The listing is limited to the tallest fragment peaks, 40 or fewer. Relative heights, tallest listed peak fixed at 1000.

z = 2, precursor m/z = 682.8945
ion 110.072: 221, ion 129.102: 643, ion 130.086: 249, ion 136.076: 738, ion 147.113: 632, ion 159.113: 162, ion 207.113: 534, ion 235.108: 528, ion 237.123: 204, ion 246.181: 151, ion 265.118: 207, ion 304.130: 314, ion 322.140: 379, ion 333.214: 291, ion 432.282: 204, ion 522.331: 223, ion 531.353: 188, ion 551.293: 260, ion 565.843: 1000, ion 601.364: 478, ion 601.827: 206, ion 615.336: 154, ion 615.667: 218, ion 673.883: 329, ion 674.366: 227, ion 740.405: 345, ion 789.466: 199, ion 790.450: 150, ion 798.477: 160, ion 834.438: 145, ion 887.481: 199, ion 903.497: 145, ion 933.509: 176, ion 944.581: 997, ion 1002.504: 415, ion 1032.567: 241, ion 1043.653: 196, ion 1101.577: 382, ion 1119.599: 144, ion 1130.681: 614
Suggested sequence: YASVGDKIVVSVK
Conf.: 99%
PTMs: none; Chemical formula: C62H105N15O19; Backbone bonds with an ion: 9 of 12; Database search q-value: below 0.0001; Stretches of unproven order: G5-I8
Interpreted peaks: [(129.102, "y1-H2O"), (130.086, "y1-NH3"), (136.076, "Y immonium"), (147.113, "y1"), (207.113, "a2"), (235.108, "b2"), (246.181, "y2"), (304.130, "b3-H2O"), (322.140, "b3"), (333.214, "y3"), (432.282, "y4"), (522.331, "y10 2+"), (531.353, "y5"), (565.843, "y11 2+"), (601.364, "y12 2+"), (673.883, "precursor-H2O 2+"), (834.438, "b8"), (933.509, "b9"), (944.581, "y9"), (1032.567, "b10"), (1043.653, "y10"), (1119.599, "b11"), (1130.681, "y11")]
Likely also present: YTVDFHNTLQK (2+, m/z 683.35): b2 265.118, y6 740.405, y7 887.481, y8 1002.504, y9 1101.577

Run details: Species listed for the study: Cellulophaga lytica and Pseudosulfitobacter pseudonitzschiae. Recorded for this sample: material: cells from agar colonies; medium: RMAR agar (1.2% agar). Digestion protease: trypsin. Setup: Orbitrap Exploris 480, HCD.